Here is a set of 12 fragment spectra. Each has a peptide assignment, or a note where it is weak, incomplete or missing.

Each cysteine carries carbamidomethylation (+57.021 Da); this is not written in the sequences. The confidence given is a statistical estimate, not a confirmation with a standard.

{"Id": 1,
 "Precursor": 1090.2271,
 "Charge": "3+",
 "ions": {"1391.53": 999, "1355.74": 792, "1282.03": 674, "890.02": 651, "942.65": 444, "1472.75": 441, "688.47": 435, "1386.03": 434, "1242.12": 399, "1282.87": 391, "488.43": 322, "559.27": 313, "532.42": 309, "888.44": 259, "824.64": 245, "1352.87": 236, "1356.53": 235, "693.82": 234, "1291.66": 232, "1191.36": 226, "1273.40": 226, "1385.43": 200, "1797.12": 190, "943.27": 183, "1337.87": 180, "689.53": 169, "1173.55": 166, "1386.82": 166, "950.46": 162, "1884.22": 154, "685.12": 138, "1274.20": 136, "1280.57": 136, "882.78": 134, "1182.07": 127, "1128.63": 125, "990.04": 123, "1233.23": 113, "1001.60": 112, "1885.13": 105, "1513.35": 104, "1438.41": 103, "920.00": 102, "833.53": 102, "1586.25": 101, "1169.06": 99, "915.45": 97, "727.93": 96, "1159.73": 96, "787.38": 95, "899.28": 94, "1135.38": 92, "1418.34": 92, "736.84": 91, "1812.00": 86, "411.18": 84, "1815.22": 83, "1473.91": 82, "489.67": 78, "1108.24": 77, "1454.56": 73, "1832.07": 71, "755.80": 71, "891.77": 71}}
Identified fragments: no assignments
Putative peptide: no confident match

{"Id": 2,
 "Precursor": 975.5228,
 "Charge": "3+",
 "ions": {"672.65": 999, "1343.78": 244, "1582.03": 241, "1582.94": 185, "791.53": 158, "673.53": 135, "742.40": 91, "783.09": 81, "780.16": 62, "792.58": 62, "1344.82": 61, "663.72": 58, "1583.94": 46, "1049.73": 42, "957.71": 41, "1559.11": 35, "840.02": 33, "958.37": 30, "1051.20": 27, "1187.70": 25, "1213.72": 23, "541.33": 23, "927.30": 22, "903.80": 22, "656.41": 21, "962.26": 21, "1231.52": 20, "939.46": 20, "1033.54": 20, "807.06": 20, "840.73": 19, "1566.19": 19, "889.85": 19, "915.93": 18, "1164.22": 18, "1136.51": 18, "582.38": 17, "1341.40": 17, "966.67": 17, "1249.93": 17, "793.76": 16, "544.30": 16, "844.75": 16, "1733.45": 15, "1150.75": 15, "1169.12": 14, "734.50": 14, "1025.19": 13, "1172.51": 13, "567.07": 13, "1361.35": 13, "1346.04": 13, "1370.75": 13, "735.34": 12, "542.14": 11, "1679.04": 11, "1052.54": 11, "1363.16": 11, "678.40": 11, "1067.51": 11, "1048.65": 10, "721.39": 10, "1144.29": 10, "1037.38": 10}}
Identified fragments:
mz,ion
1343.78,y13
672.65,y13^2
742.40,b14^2
1582.03,b15 +V
791.53,b15^2
840.02,b16^2 +P
1344.82,y13+i
1582.94,b15+i
Putative peptide: GIIDLSQVPHLPVLVPPTPGTPATAM[Dioxidation]DR (prob. 35%) or something else (prob. 65%)

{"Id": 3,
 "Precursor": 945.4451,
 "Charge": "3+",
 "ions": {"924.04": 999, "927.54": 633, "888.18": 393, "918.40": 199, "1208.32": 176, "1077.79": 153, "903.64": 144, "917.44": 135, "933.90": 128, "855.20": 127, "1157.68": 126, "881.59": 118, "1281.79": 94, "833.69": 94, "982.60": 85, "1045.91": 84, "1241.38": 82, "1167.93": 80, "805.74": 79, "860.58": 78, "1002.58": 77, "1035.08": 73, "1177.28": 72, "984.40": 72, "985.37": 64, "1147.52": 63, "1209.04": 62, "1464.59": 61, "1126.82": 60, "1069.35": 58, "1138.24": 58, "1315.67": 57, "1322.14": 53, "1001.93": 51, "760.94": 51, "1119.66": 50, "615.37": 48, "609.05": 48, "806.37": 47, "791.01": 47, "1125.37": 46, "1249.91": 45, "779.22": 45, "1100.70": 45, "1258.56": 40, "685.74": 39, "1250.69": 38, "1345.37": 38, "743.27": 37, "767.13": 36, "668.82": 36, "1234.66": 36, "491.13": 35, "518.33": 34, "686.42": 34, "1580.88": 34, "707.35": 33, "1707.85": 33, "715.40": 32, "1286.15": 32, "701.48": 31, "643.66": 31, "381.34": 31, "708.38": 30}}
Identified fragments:
mz,ion
982.60,y8
1119.66,y9 +H
984.40,y16^2
1077.79,y18^2 +SV
1157.68,y19^2 +C
1208.32,y20^2 +T
1281.79,y21^2 +F
855.20,y21^3
888.18,y22^3 +V
767.13,b7
701.48,y6-NH3
833.69,y14-H2O^2
917.44,b16-H2O^2
Putative peptide: GDVFTCSVM[Oxidation]HEALHNHYTQKSISR isolated at M+1 (prob. 75%) or GDVFTCSVMH[Oxidation]EALHNHYTQKSISR isolated at M+1 (prob. 10%) or something else (prob. 15%)
The doubt is over which residue is modified.

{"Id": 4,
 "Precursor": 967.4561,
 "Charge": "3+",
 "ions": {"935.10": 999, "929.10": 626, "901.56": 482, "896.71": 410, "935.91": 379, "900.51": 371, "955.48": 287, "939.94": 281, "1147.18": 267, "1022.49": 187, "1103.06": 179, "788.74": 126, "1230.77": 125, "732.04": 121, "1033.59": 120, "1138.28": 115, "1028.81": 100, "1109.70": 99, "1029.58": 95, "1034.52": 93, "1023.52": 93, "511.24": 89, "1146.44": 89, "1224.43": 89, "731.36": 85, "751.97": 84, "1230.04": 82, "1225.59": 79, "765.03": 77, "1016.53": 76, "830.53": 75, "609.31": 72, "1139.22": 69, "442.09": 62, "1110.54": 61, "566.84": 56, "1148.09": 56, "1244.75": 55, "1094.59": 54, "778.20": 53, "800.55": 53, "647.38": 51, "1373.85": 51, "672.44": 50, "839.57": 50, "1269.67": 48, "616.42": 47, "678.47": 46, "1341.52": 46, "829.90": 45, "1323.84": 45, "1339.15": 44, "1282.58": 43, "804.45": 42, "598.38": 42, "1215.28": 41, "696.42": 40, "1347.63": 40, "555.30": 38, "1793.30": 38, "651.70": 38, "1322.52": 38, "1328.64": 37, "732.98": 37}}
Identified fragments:
mz,ion
609.31,y5
696.42,y6 +S
1022.49,y10
1109.70,y11 +S
555.30,y11^2
1322.52,y27^2
616.42,b5
800.55,b7 +LA
731.36,b14^2
788.74,b16^2 +GG
896.71,b18^2 +TD
939.94,b19^2 +S
1103.06,b23^2
1146.44,b24^2 +S
511.24,y5-H3PO4
1341.52,y15-H3PO4
1230.04,b26-H3PO4^2
1269.67,b26-H2O^2
1224.43,y12 or y25^2
935.10,p-H3PO4^3
1023.52,y10+i
1110.54,y11+i
Putative peptide: KKVPYLASSPSTSDGGTDSPGTASPS[Phospho]PTK (prob. 75%) or KKVPYLASSPSTSDGGTDSPGTASPSPT[Phospho]K (prob. 5%) or something else (prob. 20%)
The doubt is over which residue is modified.
Protein's organism: Homo sapiens

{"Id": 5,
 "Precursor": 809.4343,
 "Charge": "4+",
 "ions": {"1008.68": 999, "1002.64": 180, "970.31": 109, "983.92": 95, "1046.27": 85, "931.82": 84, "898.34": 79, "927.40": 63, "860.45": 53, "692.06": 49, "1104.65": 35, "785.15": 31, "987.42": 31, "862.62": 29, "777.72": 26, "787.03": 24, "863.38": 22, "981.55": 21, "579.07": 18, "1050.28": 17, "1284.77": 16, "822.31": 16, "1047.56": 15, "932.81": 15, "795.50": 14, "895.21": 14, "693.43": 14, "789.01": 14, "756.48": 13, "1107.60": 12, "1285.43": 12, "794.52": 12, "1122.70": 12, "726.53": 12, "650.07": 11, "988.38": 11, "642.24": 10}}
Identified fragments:
mz,ion
931.82,y23^3
970.31,y24^3 +D
1008.68,y25^3 +D
1046.27,y26^3 +I
692.06,b12^2
1002.64,y25-NH3^3 or y25-H2O^3
Putative peptide: VIDDTNITRLQLETEIEALKEE[Methyl]LLFM[Oxidation]K (prob. 10%) or VIDDTNITRLQLETEIEALKE[Methyl]ELLFM[Oxidation]K (prob. 10%) or VIDDTNITRLQLETEIE[Methyl]ALKEELLFM[Oxidation]K (prob. 10%) or VIDDTNITRLQLETE[Methyl]IEALKEELLFM[Oxidation]K (prob. 10%) or something else (prob. 60%)
The doubt is over which residue is modified.

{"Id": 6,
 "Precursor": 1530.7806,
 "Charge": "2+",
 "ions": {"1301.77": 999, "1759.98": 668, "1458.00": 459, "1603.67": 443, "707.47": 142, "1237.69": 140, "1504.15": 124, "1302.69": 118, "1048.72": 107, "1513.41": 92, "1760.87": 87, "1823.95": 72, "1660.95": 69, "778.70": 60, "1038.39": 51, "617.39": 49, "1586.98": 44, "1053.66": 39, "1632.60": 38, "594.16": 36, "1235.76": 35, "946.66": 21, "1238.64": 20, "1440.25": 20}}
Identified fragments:
mz,ion
1048.72,y10
1301.77,y13 +PGV
1458.00,y15 +GV
1823.95,y19
594.16,b5
707.47,b6 +L
778.70,b7 +A
1038.39,b9 +PY
1237.69,b12 +AGA
1603.67,b16
1660.95,b17 +G
1759.98,b18 +V
1586.98,b16-NH3
1238.64,b12+i
1302.69,y13+i
1760.87,b18+i
Putative peptide: [Delta:H(2)C(2)]-M[Oxidation]DAYALAPYAGAGPLVGVPGVGAPTPFSFPK (prob. 40%) or something else (prob. 60%)

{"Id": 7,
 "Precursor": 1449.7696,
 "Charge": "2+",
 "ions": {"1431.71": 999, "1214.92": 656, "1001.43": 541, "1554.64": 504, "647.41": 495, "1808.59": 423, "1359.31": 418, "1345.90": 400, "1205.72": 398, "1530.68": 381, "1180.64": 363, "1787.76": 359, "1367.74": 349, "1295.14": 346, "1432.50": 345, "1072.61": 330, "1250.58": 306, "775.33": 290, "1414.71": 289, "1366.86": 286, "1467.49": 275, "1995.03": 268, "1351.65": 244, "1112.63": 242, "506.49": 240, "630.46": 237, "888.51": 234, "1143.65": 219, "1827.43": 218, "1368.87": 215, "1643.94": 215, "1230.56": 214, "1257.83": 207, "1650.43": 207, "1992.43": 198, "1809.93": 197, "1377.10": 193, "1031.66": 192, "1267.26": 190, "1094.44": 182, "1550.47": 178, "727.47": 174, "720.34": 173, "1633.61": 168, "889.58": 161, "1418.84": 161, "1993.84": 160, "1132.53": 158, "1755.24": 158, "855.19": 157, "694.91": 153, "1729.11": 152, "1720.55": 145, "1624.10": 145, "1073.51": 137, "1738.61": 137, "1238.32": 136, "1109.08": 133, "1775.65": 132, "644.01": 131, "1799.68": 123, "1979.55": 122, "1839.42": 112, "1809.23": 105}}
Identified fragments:
mz,ion
647.41,y6
775.33,y7 +Q
888.51,y8 +I
1001.43,y9 +L
1072.61,y10 +A
1143.65,y11 +A
1230.56,y12 +S
1431.71,y14 +SN
1530.68,y15 +V
1643.94,y16 +L
1214.92,y23^2
1112.63,b10
1467.49,b13 +E[Methyl]LV
1554.64,b14 +S
1414.71,y14-NH3
1205.72,y23-H2O^2
1094.44,b10-H2O
1238.32,b11-NH3
1351.65,b12-NH3
1738.61,b16-NH3
1809.93,b17-NH3
1993.84,b19-NH3
889.58,y8+i
1073.51,y10+i
Putative peptide: DELILEGNDIE[Methyl]LVSNSAALIQQATTVK (prob. 70%) or DELILE[Methyl]GNDIELVSNSAALIQQATTVK (prob. 10%) or something else (prob. 20%)
The doubt is over which residue is modified.

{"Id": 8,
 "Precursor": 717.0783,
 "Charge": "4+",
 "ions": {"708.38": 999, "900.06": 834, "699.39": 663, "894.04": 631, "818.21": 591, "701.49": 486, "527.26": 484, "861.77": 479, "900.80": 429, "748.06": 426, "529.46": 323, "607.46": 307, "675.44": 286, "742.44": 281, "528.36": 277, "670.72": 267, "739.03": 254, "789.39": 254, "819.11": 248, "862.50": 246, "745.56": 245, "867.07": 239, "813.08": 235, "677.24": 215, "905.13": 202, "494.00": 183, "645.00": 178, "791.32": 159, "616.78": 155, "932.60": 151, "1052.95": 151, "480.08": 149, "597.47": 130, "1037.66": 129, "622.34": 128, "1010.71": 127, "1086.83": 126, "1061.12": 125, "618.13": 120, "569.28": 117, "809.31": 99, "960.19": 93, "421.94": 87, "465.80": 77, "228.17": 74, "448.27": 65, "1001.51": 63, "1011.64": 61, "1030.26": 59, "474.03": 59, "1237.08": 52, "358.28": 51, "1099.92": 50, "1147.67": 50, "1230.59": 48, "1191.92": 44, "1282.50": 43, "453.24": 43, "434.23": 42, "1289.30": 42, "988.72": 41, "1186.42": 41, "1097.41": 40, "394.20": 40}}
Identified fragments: no assignments
Putative peptide: none found

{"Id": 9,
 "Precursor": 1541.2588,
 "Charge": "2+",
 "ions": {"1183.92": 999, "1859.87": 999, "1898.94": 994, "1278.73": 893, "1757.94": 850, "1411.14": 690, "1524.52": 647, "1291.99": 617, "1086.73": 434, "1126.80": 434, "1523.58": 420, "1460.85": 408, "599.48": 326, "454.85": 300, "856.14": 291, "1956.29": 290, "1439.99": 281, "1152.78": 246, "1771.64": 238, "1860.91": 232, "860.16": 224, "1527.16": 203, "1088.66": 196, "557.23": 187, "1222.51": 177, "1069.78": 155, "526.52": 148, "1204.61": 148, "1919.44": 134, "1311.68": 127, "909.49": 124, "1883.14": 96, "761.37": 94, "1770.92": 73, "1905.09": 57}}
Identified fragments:
mz,ion
557.23,y6
761.37,y8 +GF
1069.78,y12
1126.80,y13 +G
1183.92,y14 +G
1311.68,y16 +GA
1439.99,y17 +Q
1859.87,y21
1278.73,y27^2
526.52,b4
1222.51,b10
1770.92,b15
1898.94,b17 +GA
1956.29,b18 +G
1204.61,b10-H2O
1860.91,y21+i
Putative peptide: [Delta:H(2)C(2)]-ELEQVCNPIISGLYQGAGGPGPGGFGAQGPK (prob. 40%) or something else (prob. 60%)

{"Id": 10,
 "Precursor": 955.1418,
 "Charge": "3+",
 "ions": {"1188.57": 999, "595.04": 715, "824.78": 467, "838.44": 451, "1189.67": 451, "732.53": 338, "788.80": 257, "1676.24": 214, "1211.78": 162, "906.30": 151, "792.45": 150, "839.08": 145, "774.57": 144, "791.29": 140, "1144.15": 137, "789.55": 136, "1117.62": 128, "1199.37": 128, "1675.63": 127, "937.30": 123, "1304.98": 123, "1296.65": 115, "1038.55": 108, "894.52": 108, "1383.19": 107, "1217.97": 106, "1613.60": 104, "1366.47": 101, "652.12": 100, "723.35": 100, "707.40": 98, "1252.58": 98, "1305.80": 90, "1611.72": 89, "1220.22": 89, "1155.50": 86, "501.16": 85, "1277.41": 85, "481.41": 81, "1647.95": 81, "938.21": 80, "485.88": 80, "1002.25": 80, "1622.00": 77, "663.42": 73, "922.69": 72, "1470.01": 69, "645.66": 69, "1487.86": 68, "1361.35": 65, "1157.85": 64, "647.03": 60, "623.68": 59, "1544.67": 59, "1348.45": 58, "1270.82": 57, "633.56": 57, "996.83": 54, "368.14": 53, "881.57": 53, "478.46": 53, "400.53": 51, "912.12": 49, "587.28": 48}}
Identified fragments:
mz,ion
1188.57,y10
595.04,y10^2
894.52,y15^2
1155.50,y19^2
1220.22,y20^2 +E
1304.98,y22^2 +GI
732.53,b12^2
788.80,b13^2 +L
1675.63,b14 +V
838.44,b14^2
723.35,b12-H2O^2
Putative peptide: [Delta:H(2)C(2)]-EVGIEFM[Oxidation]DLYSHLVPVYDVEPLEK (prob. 35%) or something else (prob. 65%)

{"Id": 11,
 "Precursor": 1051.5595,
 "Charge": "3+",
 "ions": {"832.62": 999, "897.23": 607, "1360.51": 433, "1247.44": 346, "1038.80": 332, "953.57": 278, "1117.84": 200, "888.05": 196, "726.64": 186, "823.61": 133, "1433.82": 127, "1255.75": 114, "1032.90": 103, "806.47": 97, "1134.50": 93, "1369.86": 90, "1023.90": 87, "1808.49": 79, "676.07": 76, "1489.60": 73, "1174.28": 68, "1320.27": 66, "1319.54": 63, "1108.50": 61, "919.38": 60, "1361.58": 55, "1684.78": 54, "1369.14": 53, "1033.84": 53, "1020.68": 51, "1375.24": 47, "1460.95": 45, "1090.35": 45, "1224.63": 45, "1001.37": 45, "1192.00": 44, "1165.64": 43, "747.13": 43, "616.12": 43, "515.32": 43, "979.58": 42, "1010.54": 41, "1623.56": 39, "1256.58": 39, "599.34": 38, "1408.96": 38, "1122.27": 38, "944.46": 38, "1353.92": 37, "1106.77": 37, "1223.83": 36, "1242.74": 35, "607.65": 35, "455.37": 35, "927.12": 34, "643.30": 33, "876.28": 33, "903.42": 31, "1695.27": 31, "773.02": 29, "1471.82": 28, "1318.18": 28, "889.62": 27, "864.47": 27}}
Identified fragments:
mz,ion
616.12,y5
726.64,y13^2
832.62,y15^2 +PD
897.23,y16^2 +E
953.57,y17^2 +I
1038.80,y19^2 +GL
1117.84,y21^2 +TG
1174.28,y22^2 +L
1255.75,y23^2 +Y
1319.54,y24^2 +Q
1433.82,y26^2 +EV
515.32,b4
643.30,b5 +Q
806.47,b6 +Y
919.38,b7 +L
1134.50,b10 +TGG
1247.44,b11 +L
1360.51,b12 +I
888.05,y16-H2O^2
823.61,y15-H2O^2 or y15-NH3^2
1361.58,b12+i
Putative peptide: [Delta:H(2)C(2)]-FLEVQYLTGGLIEPDTPGRVPLDEALQR (prob. 90%)
Backbone bonds with an ion: 12 of 27
Protein's organism: Homo sapiens
Stretches of unproven order: F1-L2, E3-V4, T8-G9, P14-D15, T16-D23, E24-R28

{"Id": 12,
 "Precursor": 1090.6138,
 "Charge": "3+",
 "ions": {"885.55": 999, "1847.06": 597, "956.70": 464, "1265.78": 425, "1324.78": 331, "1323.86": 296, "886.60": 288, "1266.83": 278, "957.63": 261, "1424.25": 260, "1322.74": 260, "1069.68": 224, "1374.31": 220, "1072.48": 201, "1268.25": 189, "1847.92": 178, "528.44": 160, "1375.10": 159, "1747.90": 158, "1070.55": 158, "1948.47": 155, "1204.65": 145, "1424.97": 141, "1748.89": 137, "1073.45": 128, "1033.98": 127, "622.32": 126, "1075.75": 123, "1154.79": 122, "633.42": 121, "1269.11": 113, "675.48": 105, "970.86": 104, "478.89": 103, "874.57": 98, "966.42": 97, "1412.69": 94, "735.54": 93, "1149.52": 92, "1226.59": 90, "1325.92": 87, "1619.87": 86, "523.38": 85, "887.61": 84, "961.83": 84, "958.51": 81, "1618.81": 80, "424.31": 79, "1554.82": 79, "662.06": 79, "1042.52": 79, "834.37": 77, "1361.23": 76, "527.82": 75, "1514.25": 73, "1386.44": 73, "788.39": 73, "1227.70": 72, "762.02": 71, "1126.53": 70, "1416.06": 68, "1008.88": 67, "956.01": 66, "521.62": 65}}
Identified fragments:
mz,ion
528.44,y4
675.48,y5 +F
788.39,y6 +L
885.55,y7 +P
956.70,y8 +A
478.89,y8^2
1069.68,y9 +I
1265.78,y11 +PV
633.42,y11^2
1322.74,y12 +G
662.06,y12^2
762.02,y14^2 +VT
956.01,y17^2 +EEE
1154.79,y20^2 +LER
1268.25,y22^2 +VQ
1324.78,y23^2 +L
1374.31,y24^2 +V
1424.25,y25^2 +V
424.31,b5
523.38,b6 +V
622.32,b7 +V
735.54,b8 +L
834.37,b9 +V
1075.75,b11 +QL
1204.65,b12 +E
1618.81,b15 +REE
1747.90,b16 +E
874.57,b16^2
1847.06,b17 +V
1042.52,b20-H2O^2
1033.98,y18^2 or y28^3
886.60,y7+i
957.63,y8+i
1070.55,y9+i
1266.83,y11+i
1619.87,b15+i
1748.89,b16+i
1847.92,b17+i
Putative peptide: [Delta:H(2)C(2)]-SGGPVVVLVQLEREEEVTGPVIAPLFPQKR (prob. 90%)
Backbone bonds with an ion: 20 of 29
Protein's organism: Homo sapiens
Stretches of unproven order: S1-V5, P20-V21, P27-R30

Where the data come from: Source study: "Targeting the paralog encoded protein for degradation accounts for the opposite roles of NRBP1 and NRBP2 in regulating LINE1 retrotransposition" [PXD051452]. The sample under study is from Homo sapiens. Proteins were subjected to digestion with trypsin. MS2 resolution: low (0.5 m/z tolerance).